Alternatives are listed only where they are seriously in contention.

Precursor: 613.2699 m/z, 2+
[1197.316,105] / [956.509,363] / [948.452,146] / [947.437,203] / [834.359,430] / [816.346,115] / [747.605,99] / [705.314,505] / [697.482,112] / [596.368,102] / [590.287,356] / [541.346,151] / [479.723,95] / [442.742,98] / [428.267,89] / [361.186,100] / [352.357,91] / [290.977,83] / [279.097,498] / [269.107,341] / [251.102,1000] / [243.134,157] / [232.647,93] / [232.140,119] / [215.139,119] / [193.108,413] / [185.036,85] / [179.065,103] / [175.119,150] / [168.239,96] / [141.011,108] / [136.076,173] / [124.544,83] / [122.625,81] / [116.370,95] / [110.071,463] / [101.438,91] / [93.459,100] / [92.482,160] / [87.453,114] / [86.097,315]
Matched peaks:
175.119  y_1 +R
232.140  y_2 +G
361.186  y_3 +E
590.287  y_5 +TQ
705.314  y_6 +D
834.359  y_7 +E
947.437  y_8 +L
279.097  b_2 +DY
816.346  y_7-18
251.102  a_2
215.139  internal LE-28
243.134  internal LE
86.097  imm. L/I
136.076  imm. Y
Proposed peptides:
1) DYLEDTQEGR - 0.99
Calculated monoisotopic mass: 1224.5259 Da | Error: -0.5 ppm | Matched intensity: 52% | Cleavages seen: 7 of 9 | Source protein: Squalene synthase (fdft1, A0A8C4F7X0) | Position in protein: 219-228 | Organism: Dicentrarchus labrax | Order not shown by the fragments: D1-Y2, T6-Q7

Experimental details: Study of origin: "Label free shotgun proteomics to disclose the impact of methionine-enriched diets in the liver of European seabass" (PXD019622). In terms of species, the sample is from Dicentrarchus labrax. Experimental condition: material: liver; time: 85 days of feeding. Proteins were digested with trypsin. Measured on Q Exactive.